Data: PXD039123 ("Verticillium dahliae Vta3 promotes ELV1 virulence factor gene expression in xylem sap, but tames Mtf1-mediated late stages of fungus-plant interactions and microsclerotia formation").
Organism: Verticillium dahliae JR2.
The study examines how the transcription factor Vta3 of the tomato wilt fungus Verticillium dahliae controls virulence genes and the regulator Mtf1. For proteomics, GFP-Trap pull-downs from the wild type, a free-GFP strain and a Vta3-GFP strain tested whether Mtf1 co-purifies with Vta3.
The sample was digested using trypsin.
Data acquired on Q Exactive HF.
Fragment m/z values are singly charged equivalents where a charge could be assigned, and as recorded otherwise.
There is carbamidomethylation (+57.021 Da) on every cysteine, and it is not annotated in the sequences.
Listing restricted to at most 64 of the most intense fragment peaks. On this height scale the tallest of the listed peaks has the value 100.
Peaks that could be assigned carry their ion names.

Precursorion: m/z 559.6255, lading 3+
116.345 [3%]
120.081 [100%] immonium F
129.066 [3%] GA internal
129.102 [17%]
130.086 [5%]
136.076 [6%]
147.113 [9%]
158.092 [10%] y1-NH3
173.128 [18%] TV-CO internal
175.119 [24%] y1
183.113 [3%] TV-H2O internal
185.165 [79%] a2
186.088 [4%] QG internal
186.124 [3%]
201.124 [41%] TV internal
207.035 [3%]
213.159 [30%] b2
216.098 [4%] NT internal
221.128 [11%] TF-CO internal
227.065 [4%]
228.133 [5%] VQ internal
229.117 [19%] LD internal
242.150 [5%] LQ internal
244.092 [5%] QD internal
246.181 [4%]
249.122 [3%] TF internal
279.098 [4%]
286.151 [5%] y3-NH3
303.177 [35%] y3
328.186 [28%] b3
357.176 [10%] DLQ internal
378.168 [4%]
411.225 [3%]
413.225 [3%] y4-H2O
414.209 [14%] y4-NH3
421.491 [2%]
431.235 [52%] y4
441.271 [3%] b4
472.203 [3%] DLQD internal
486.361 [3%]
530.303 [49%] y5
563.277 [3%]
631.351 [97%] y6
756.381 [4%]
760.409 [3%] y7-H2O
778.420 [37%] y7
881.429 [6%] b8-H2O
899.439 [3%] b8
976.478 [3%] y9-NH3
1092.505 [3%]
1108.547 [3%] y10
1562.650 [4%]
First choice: VLDLQDNTFTVQGAR - confident, 99%
PTMs: none
Formula: C72H117N21O25
Error: +1.0 ppm
Intensity explained: 90%
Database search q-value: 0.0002
Precursor neutral mass: 1675.855 Da
Residues whose order the peaks leave open: V1-L2, D6-T8, G13-A14